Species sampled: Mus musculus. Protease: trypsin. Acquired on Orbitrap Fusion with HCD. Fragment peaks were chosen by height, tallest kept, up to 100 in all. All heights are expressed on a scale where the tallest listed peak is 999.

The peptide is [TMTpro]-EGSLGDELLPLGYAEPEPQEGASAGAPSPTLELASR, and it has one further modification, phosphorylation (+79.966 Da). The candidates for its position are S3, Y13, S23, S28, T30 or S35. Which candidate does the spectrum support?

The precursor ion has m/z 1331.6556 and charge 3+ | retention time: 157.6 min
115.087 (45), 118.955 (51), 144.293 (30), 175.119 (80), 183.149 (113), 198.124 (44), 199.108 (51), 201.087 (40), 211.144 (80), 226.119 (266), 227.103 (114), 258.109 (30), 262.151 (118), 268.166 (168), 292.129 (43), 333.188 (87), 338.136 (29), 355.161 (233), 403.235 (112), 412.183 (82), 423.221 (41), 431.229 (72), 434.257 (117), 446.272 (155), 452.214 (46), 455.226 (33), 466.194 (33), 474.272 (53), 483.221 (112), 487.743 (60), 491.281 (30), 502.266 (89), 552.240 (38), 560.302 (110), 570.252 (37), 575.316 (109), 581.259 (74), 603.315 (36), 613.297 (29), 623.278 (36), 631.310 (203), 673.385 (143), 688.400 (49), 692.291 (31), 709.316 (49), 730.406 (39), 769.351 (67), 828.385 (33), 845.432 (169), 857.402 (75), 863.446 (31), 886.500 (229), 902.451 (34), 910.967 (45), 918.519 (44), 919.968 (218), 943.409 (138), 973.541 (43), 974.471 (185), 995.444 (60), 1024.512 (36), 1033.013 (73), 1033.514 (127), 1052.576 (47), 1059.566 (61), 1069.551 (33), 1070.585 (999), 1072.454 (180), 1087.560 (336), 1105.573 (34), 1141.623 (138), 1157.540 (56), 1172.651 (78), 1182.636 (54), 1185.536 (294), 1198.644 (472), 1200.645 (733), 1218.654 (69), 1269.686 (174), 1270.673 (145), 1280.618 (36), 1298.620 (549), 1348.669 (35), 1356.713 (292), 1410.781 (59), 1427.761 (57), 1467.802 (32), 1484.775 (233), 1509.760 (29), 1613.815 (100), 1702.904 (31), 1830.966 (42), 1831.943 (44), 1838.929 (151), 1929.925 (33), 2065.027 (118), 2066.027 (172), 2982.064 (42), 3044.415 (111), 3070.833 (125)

S3 fits b(7) at 1072.454, b(8) at 1185.536 and b(9) at 1298.620; the alternative, Y13, fails to. With the modification on S3 there is a fit to b(8) at 1185.536, b(9) at 1298.620 and y(14) at 1356.713; with it on S23 there is not. The assignment to S3 agrees with y(10) at 1070.585, y(12) at 1198.644 and b(9) at 1298.620, while the assignment to S28 does not. Site assignment: S3 ([TMTpro]-EGS[Phospho]LGDELLPLGYAEPEPQEGASAGAPSPTLELASR).

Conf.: 99%
Peaks accounted for:
y(1)	175.119
LP-CO internal	183.149
PQ-CO internal	198.124
PT internal	199.108
AE internal	201.087
LP internal	211.144
PQ internal	226.119
EP internal	227.103
QE internal	258.109
y(2)	262.151
PLG internal	268.166
GYA internal	292.129
y(3)	333.188
EPQ internal	355.161
PQEG internal	412.183
PLGY internal	431.229
b(1)	434.257
y(4)	446.272
PEPQ internal	452.214
PQEGA internal	483.221
b(2)	491.281
PLGYA internal	502.266
b(3)-H3PO4	560.302
PQEGAS internal	570.252
y(5)	575.316
PEPQE internal	581.259
PLGYAE internal	631.310
b(4)-H3PO4	673.385
y(6)	688.400
b(5)-H3PO4	730.406
b(5)	828.385
b(6)-H3PO4	845.432
y(8)	886.500
y(19)-H2O++	910.967
y(19)++	919.968
b(6)	943.409
y(9)	973.541
b(7)-H3PO4	974.471
y(21)++	1033.013
y(21)++ isotope	1033.514
y(10)-H2O	1052.576
y(10)	1070.585
b(7)	1072.454
b(8)-H3PO4	1087.560
y(11)	1141.623
a(8)	1157.540
b(8)	1185.536
y(12)	1198.644
b(9)-H3PO4	1200.645
y(13)	1269.686
b(9)-H2O	1280.618
b(9)	1298.620
y(14)	1356.713
b(11)-H3PO4	1410.781
y(15)	1427.761
b(12)-H3PO4	1467.802
y(16)	1484.775
y(17)	1613.815
y(19)	1838.929
y(21)	2065.027
y(21) isotope	2066.027